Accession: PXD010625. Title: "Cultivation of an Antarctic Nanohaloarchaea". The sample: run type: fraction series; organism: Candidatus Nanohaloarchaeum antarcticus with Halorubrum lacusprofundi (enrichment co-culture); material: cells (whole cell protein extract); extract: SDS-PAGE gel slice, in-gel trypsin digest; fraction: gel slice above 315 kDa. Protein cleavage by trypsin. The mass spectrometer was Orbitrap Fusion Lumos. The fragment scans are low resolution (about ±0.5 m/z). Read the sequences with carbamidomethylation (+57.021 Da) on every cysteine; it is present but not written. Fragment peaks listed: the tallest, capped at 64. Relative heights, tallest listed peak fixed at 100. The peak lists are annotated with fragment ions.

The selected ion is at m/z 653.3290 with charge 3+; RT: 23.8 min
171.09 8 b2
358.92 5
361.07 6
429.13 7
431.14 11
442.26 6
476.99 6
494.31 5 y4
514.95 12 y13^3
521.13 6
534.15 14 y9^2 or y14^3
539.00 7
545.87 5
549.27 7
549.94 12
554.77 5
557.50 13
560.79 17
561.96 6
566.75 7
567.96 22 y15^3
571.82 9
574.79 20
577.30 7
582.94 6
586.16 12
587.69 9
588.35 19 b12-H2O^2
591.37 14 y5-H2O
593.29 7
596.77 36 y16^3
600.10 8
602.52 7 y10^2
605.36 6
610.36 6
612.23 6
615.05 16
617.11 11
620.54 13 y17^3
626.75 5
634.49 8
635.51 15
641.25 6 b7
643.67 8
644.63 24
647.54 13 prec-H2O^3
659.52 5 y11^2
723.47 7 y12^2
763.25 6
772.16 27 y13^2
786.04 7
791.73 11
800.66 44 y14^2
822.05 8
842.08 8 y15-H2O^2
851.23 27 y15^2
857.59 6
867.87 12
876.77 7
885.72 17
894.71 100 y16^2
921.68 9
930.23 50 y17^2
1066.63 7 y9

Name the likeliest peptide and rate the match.
  VASTGPQNHSLTRDEFAK: 99%

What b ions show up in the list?
b2 and b7.

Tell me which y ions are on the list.
y4, y9, y10, y11, y12, y13, y14, y15, y16 and y17.

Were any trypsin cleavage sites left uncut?
missed=1; after R13.

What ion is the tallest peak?
m/z: 894.71 | Ion: y16^2 | Description: the last 16 residues (STGPQNHSLTRDEFAK), charge 2+